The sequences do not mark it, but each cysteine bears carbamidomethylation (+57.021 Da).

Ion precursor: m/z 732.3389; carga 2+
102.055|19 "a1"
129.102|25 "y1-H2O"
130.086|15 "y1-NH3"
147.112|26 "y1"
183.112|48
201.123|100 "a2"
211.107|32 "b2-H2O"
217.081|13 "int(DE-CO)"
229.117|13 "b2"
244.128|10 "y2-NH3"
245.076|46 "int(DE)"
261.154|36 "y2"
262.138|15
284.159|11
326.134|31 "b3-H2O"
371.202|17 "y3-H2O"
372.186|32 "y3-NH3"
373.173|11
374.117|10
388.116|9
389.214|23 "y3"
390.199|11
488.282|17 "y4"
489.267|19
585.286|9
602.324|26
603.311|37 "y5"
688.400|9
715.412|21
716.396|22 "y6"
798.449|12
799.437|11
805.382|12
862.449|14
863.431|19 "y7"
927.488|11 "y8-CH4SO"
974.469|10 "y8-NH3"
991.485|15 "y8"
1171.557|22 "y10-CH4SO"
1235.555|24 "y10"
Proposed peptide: EVDEQM(+15.99)LN(+0.98)VQNK [tentative]; EVDEQM(+15.99)LNVQN(+0.98)K [speculative]; EVDEQM(+15.99)LNVQ(+0.98)NK [speculative]; EVDEQ(+0.98)M(+15.99)LNVQNK [speculative]
Too few site-determining ions to place the modification firmly.
Neutral mass: 1462.663 Da

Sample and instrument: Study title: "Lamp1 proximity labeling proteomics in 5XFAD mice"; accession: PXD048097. Source species: Mus musculus. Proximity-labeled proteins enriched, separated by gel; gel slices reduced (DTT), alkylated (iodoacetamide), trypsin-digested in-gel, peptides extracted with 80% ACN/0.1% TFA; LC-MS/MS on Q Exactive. Experimental condition: treatment: proximity labeling with Lamp1 bait. Proteolysis: trypsin. The peptide ions were fragmented by HCD; the mass spectrometer was Q Exactive.